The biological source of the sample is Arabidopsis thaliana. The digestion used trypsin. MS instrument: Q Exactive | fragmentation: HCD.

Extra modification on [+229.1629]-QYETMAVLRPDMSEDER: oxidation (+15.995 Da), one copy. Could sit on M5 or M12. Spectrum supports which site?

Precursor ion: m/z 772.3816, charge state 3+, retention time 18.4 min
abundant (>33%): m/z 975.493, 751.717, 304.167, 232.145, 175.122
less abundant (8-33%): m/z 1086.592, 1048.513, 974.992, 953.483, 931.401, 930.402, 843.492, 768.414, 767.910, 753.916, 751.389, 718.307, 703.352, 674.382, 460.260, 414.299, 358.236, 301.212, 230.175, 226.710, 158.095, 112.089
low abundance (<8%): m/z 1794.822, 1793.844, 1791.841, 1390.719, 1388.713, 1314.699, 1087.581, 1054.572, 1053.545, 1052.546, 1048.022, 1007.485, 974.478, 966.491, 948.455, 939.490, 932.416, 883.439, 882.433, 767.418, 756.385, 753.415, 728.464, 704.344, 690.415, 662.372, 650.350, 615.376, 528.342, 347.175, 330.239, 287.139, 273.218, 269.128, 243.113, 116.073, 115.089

Modification at M12 explains b11++ at 767.418, b5 at 882.433 and b6 at 953.483; modification at M5 does not. Position of the modification: M12. Written out: [+229.1629]-QYETMAVLRPDM[+15.9949]SEDER.

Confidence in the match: 0.99
Ion assignments:
immonium R-NH3 112.089
y1-NH3 158.095
y1 175.122
whole tag 230.175
y2-NH3 287.139
y2 304.167
a1 330.239
b1 358.236
b3 650.350
y6-CH4SO 718.307
b4 751.389
b11++ 767.418
b11++ 13C 767.910
b11++ 13C2 768.414
b5 882.433
b5 13C 883.439
y8-CH4SO 930.402
y8-CH4SO 13C 931.401
y8-CH4SO 13C2 932.416
b6 953.483
b7 1052.546
y15 1794.822